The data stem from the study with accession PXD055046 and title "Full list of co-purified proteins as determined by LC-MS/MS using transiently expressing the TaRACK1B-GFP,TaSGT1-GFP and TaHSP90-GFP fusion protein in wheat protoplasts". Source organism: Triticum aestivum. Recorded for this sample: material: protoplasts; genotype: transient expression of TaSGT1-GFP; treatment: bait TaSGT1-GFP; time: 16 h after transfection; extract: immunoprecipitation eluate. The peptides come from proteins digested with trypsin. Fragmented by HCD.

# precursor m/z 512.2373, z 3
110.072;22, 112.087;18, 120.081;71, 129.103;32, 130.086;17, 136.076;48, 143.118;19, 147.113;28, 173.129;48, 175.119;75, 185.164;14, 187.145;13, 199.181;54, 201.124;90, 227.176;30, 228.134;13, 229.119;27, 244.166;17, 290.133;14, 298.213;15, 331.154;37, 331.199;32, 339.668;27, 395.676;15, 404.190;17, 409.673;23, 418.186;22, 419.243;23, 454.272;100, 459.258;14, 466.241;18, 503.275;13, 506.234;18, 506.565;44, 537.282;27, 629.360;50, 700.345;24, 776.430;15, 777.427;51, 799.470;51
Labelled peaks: 175.12 (y1), 136.08 (Y immonium), 506.57 (p-NH3^3), 537.28 (y4), 700.35 (y5), 466.24 (y3), 112.09 (R-NH3 immonium), 506.23 (p-H2O^3)
Plausible peptides:
1. QGNVGIVEYAYQR with a calcium ion in place of two protons (+37.947 Da) (unlocalised): 40%
Observed mass: 1533.690 Da